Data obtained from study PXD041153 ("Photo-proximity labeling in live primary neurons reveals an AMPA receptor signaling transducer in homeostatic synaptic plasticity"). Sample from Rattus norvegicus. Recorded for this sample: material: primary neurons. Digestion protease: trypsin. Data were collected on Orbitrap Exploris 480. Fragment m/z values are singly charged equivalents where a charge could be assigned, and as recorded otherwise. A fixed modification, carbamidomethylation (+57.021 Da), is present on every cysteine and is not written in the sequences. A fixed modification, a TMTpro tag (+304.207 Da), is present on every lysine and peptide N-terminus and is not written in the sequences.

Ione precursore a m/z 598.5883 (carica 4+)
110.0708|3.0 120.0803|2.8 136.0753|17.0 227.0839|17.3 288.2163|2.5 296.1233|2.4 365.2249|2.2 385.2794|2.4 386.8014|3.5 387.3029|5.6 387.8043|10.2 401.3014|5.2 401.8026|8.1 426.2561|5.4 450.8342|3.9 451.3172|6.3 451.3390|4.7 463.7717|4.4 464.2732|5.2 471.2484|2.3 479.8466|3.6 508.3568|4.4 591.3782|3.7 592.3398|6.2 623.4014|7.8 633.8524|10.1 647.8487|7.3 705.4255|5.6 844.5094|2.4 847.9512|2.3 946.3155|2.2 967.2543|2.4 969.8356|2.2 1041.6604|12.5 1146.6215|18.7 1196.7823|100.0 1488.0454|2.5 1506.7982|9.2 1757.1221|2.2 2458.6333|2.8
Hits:
* VAGHSLGYGFVNYVTAK | 0.90
Modified residues: only the fixed ones | Elemental formula: C99[13C]14H173N23[15N]4O29 | Matched intensity: 23% | Bonds covered: 5 of 16 | Protein's organism: Rattus norvegicus | Neutral mass: 2390.324 Da | Residues whose order the peaks leave open: V1-G7, Y8-G9, F10-N12, Y13-V14, T15-A16
Matched peaks:
1146.6215,b9
136.0753,Y immonium
1506.7982,b12
623.4014,y3
451.3172,y1
426.2561,b6-H2O++
463.7717,b7++
110.0708,H immonium
120.0803,F immonium